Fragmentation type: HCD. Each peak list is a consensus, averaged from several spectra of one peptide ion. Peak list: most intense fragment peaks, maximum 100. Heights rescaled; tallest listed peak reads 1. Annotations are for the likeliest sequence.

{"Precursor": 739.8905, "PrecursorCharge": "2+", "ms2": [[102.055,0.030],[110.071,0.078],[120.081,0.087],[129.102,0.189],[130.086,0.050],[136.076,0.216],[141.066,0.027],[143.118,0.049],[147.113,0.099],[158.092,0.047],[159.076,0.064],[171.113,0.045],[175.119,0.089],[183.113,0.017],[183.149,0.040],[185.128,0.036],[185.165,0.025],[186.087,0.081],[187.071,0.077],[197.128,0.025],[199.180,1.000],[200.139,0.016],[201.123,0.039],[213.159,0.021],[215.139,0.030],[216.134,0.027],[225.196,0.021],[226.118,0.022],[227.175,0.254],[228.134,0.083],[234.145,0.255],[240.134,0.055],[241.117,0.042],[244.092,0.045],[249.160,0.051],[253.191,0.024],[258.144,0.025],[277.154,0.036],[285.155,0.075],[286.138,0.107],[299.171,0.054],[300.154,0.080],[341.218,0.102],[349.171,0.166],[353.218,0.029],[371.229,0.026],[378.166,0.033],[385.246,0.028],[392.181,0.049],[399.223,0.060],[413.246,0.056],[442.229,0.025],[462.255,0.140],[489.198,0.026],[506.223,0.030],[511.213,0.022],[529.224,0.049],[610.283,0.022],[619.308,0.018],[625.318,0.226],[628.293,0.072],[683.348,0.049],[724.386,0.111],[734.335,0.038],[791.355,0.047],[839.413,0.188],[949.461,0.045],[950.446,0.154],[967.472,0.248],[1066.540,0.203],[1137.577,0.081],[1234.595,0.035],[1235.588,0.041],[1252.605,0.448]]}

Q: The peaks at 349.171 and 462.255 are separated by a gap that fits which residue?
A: Between the peaks lies a gap of 113.084, matching leucine or isoleucine (L/I), for which the residue mass is 113.084.

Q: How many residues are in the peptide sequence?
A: A total of 13 residues.

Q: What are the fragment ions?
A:
| m/z | ion |
|---|---|
| 147.113 | y1+ |
| 234.145 | y2+ |
| 349.171 | y3+ |
| 462.255 | y4+ |
| 625.318 | y5+ |
| 724.386 | y6+ |
| 839.413 | y7+ |
| 967.472 | y8+ |
| 1066.540 | y9+ |
| 1137.577 | y10+ |
| 1252.605 | y11+ |
| 683.348 | y12++ |
| 227.175 | b2+ |
| 129.102 | y1-H2O+ |
| 130.086 | y1-NH3+ |
| 216.134 | y2-H2O+ |
| 949.461 | y8-H2O+ |
| 950.446 | y8-NH3+ |
| 1234.595 | y11-H2O+ |
| 1235.588 | y11-NH3+ |
| 199.180 | a2+ |
| 143.118 | internal AV-CO |
| 159.076 | internal N[Deamidated]A-CO |
| 171.113 | internal AV |
| 187.071 | internal N[Deamidated]A |
| 200.139 | internal VQ-CO |
| 228.134 | internal VQ |
| 244.092 | internal QD |
| 249.160 | internal YL-CO |
| 277.154 | internal YL |
| 286.138 | internal N[Deamidated]AV |
| 299.171 | internal AVQ |
| 300.154 | internal IN[Deamidated]A |
| 378.166 | internal DVY |
| 392.181 | internal YLD |
| 399.223 | internal IN[Deamidated]AV |
| 442.229 | internal VQDV |
| 506.223 | internal QDVY |
| 136.076 | Imm-Y |

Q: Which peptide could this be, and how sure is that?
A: LIN[Deamidated]AVQDVYLDSK - very high

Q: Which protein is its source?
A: Fructose-bisphosphate aldolase class 1 (fbaB, P0A991), residues 334 to 346.

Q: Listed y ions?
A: y1, y2, y3, y4, y5, y6, y7, y8, y9, y10, y11 and y12.